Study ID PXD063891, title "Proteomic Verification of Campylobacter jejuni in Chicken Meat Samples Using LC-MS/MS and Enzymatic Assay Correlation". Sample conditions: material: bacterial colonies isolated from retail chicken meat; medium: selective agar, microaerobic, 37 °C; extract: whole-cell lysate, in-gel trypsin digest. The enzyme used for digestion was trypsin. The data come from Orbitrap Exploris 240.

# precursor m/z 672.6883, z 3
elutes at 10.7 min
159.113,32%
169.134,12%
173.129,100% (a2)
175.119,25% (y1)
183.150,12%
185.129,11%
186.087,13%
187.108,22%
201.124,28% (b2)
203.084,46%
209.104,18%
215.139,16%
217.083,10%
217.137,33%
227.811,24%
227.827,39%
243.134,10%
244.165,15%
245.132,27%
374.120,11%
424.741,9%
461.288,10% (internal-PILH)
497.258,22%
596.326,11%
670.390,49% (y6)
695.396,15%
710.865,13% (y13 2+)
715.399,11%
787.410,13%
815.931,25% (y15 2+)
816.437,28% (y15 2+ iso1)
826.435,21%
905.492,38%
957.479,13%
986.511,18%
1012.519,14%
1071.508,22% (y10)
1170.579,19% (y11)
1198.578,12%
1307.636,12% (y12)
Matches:
#1 SINAPILHVNGDDPEAVVR	firm, 99%
Mods: none; Precursor error: -0.3 ppm; Bonds covered: 8 of 18; Observed mass: 2015.043 Da; Order taken from the database: S1-I2, N3-A4, P5-I6, N10-D13, P14-V18